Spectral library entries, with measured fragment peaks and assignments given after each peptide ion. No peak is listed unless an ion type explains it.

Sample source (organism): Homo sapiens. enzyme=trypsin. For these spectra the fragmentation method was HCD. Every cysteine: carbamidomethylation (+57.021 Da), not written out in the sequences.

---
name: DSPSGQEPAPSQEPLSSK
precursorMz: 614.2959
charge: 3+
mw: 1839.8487
mz_array: [129.1035, 141.1033, 147.1139, 157.0983, 167.0824, 169.0985, 175.0728, 185.0936, 203.0679, 234.1469, 258.1100, 273.1220, 295.1422, 313.1529, 321.1795, 370.1764, 442.1975, 477.7519, 478.2480, 486.7574, 499.2187, 513.3076, 531.3185, 554.2225, 570.8044, 572.2349, 596.2698, 642.3499, 652.3345, 660.3624, 683.2657, 701.2795, 771.4019, 788.4229, 819.9067, 875.4573, 954.4965, 972.5078, 1043.5459, 1140.6080]
intensity_array: [3, 5, 5, 9, 3, 6, 16, 16, 11, 5, 3, 2, 6, 6, 10, 16, 9, 9, 11, 100, 47, 2, 50, 5, 9, 7, 3, 7, 5, 14, 12, 24, 11, 18, 6, 34, 11, 82, 2, 13]
ion: ["y1-H2O", "internal PA-CO", "y1", "internal SP-CO", "internal SP-H2O", "internal PA", "a2", "internal SP", "b2", "y2", "internal QE", "internal SGQ", "internal PSQ-H2O", "internal PSQ", "y3", "internal PSGQ", "internal PSQE", "y9-H2O++", "y9-NH3++", "y9++", "internal PSGQE", "y5-H2O", "y5", "b6-H2O", "y11++", "b6", "internal PSGQEP", "y6-H2O", "internal PSQEPL", "y6", "b7-H2O", "b7", "y7-NH3", "y7", "y16++", "y8", "y9-H2O", "y9", "y10", "y11"]
Certainty: very high

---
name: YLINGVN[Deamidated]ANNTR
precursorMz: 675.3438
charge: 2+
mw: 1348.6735
mz_array: [136.0757, 175.1190, 200.1393, 216.0981, 228.1342, 229.0930, 249.1599, 276.1665, 277.1547, 285.1556, 390.2094, 390.2393, 528.2632, 543.2917, 575.2893, 690.3167, 789.3828, 846.4064, 943.4233, 960.4497, 1056.5029, 1073.5334]
intensity_array: [63, 19, 6, 5, 16, 8, 93, 9, 100, 6, 7, 9, 6, 7, 7, 51, 15, 45, 10, 92, 11, 41]
ion: ["imm(Y)", "y1", "internal IN-CO", "internal NT", "internal IN", "internal NN", "a2", "y2", "b2", "internal ING", "y3", "b3", "y10-H2O++", "b5-H2O", "y5", "y6", "y7", "y8", "y9-NH3", "y9", "b10-H2O", "y10"]
Certainty: high
Other possibilities: YLINGVNAN[Deamidated]NTR (very low)

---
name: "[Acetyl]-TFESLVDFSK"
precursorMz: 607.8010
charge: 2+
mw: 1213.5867
mz_array: [130.0862, 147.1128, 173.1285, 185.1649, 199.0714, 201.1235, 213.1599, 215.1028, 216.1344, 217.0819, 234.1449, 235.1079, 249.1235, 263.1012, 263.1391, 273.1235, 277.1183, 291.1341, 300.1920, 312.1555, 328.1868, 330.1662, 346.1400, 350.1346, 362.1715, 363.2031, 364.1505, 381.2133, 415.2186, 420.1768, 429.2348, 478.2297, 489.1981, 496.2403, 595.3091, 708.3930, 795.4250, 906.4565, 924.4684, 1071.5349]
intensity_array: [7, 18, 8, 4, 5, 13, 2, 4, 6, 6, 28, 7, 13, 3, 100, 15, 10, 20, 3, 13, 8, 9, 3, 3, 3, 3, 4, 33, 10, 6, 3, 3, 5, 37, 20, 10, 32, 9, 25, 4]
ion: ["y1-NH3", "y1", "internal SL-CO", "internal LV-CO", "internal ES-H2O", "internal SL", "internal LV", "internal VD", "y2-H2O", "internal ES", "y2", "internal FS", "internal FE-CO", "internal DF", "a2", "b2-H2O", "internal FE", "b2", "internal SLV", "internal ESL-H2O", "internal LVD", "internal ESL", "internal FES-H2O", "internal DFS", "internal VDF", "y3-H2O", "internal FES", "y3", "internal SLVD", "b3", "internal ESLV", "y4-H2O", "b4-H2O", "y4", "y5", "y6", "y7", "y8-H2O", "y8", "y9"]
Certainty: very high

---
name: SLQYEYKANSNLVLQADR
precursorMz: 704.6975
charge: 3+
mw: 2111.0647
mz_array: [173.1281, 175.1186, 201.1229, 202.0824, 213.1592, 242.1492, 264.1336, 265.1175, 275.1020, 290.1454, 292.1290, 292.1649, 293.1129, 301.6660, 329.1810, 361.1812, 489.2402, 492.2429, 602.3242, 664.8674, 701.3918, 706.3447, 746.3965, 801.9147, 802.4082, 810.9196, 814.4766, 883.9377, 892.4495, 928.5155, 947.4720, 947.9685, 956.4761, 1015.5533, 1129.5951, 1183.5975, 1200.6304, 1298.5959, 1328.7256, 1491.7881]
intensity_array: [72, 18, 25, 3, 3, 7, 4, 4, 4, 4, 4, 7, 6, 4, 18, 14, 38, 8, 100, 9, 62, 8, 20, 4, 5, 9, 16, 9, 34, 9, 6, 18, 9, 8, 12, 3, 23, 6, 4, 3]
ion: ["a2", "y1", "b2", "internal NS", "internal LV", "internal LQ", "internal QY-CO", "internal YE-CO", "internal YE-H2O", "y2", "internal QY", "internal YK", "internal YE", "y5++", "b3", "y3", "y4", "b4", "y5", "y12++", "y6", "b12++", "y13++", "y14-H2O++", "y14-NH3++", "y14++", "y7", "y15-NH3++", "y15++", "y8", "y16-H2O++", "y16-NH3++", "y16++", "y9", "y10", "y11-NH3", "y11", "b11", "y12", "y13"]
Certainty: very high